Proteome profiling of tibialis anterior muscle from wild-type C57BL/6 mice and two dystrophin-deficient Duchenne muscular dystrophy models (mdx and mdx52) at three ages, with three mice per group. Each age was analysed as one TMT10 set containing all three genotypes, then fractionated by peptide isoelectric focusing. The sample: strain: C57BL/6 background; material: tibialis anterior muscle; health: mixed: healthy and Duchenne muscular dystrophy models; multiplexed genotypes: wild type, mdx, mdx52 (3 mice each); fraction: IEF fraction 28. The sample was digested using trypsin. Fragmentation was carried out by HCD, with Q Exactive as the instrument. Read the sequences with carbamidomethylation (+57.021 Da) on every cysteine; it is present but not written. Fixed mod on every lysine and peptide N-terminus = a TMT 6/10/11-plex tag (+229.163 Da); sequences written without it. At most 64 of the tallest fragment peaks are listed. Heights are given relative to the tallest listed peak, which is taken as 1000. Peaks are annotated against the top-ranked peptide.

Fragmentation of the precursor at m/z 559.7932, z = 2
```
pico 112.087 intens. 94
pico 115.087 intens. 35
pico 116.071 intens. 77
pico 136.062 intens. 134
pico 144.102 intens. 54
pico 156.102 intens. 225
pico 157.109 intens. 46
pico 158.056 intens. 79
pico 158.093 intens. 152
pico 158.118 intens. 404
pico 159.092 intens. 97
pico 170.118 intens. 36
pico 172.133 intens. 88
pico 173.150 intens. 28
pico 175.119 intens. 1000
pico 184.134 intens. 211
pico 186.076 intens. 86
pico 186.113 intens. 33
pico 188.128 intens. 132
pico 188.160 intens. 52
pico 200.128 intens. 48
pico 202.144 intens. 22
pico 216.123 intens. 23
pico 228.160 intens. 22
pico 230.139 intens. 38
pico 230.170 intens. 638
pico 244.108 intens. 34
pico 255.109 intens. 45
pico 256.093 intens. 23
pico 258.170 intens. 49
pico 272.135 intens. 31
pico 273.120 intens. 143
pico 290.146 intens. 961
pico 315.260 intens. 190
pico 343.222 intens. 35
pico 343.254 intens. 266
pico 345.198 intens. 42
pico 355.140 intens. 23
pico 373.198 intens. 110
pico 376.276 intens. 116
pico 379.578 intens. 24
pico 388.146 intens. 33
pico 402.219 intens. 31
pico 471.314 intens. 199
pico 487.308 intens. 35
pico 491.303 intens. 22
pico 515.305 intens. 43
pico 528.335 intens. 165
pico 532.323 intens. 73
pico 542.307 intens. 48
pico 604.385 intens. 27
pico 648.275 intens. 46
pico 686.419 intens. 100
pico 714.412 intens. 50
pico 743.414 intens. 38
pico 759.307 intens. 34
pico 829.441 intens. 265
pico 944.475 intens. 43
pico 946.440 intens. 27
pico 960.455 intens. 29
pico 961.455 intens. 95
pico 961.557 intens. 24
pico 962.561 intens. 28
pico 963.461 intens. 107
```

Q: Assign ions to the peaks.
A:
175.119: y1
290.146: y2
648.275: y5
343.254: b1
471.314: b2
528.335: b3
714.412: b4
829.441: b5
944.475: b6
157.109: y1-H2O
158.093: y1-NH3
272.135: y2-H2O
273.120: y2-NH3
388.146: y3-NH3
759.307: y6-NH3
315.260: a1
686.419: a4
244.108: int. GW
112.087: immonium R-NH3
159.092: immonium W
230.170: cleaved tag

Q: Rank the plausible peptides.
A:
1. LQGWDDR, 99%

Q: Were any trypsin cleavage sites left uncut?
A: No, none.

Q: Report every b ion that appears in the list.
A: b1, b2, b3, b4, b5 and b6.

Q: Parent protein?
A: Protein THEM6 (Them6, Q80ZW2), residues 123 to 129.